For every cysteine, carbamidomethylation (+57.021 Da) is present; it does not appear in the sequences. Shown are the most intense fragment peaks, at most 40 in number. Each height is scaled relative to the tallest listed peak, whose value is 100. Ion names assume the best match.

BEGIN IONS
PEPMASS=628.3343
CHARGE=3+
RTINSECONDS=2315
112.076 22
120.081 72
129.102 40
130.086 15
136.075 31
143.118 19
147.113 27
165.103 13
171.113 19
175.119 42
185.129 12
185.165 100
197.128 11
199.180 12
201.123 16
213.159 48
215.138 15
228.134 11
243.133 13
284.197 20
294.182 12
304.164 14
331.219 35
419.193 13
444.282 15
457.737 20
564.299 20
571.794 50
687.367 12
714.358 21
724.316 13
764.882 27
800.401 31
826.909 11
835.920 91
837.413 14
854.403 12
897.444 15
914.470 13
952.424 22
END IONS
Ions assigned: {"175.119": "y1", "331.219": "y2", "914.470": "y7", "457.737": "y7 2+", "571.794": "y9 2+", "714.358": "y12 2+", "764.882": "y13 2+", "800.401": "y14 2+", "835.920": "y15 2+", "213.159": "b2", "284.197": "b3", "897.444": "y7-NH3", "826.909": "y15-H2O 2+", "185.165": "a2", "143.118": "internal-GL-CO", "171.113": "internal-GL", "185.129": "internal-IA", "215.138": "internal-EL-CO", "243.133": "internal-EL"}
Proposed sequence: VIAATGLDVEPEELDRR (confidence 99%)
Modified residues: none
Calculated mass: 1881.9796 Da
Intensity explained: 59%
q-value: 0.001
Neutral mass: 1881.981 Da
Order taken from the database: V1-I2, G6-D8, V9-E10, P11-D15

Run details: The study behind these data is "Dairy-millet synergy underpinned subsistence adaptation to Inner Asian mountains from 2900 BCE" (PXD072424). The sample: organism: Homo sapiens; material: dental calculus; extract: EDTA demineralization, FASP tryptic digest. The protein sample was treated with trypsin for digestion. MS instrument: Q Exactive HF.